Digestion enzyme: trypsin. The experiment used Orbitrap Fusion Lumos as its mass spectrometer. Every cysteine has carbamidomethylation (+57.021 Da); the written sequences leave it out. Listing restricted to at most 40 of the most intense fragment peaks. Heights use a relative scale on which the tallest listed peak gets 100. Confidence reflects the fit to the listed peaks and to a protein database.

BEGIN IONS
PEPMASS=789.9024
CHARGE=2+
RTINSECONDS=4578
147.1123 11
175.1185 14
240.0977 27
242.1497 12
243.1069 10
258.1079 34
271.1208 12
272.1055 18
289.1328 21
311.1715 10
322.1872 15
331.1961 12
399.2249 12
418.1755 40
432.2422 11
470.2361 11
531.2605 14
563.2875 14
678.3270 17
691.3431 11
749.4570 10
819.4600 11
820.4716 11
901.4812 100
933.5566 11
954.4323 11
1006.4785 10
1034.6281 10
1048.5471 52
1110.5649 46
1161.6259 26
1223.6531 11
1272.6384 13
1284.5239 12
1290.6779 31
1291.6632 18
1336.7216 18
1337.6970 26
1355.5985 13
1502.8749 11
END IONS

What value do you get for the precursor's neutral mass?
The calculation (m/z − 1.00728) × 2 returns 1577.790 Da.

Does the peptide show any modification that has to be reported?
No.

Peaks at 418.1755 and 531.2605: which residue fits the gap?
The interval measures 113.0850 and matches leucine or isoleucine (L/I), residue mass 113.0841.

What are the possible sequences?
1. CKELFPIQMEGVK (confidence 99%)

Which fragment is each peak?
147.1123 y1; 432.2422 y4; 563.2875 y5; 691.3431 y6; 901.4812 y8; 1048.5471 y9; 1161.6259 y10; 1290.6779 y11; 289.1328 b2; 418.1755 b3; 531.2605 b4; 678.3270 b5; 271.1208 b2-H2O; 272.1055 b2-NH3; 242.1497 int IQ
Probably mixed in: NQNIGFNNAAFITR, charge 2, m/z 790.40; its peaks: 175.1185 y1; 243.1069 b2; 470.2361 b4; 1110.5649 y10; 1223.6531 y11; 1337.6970 y12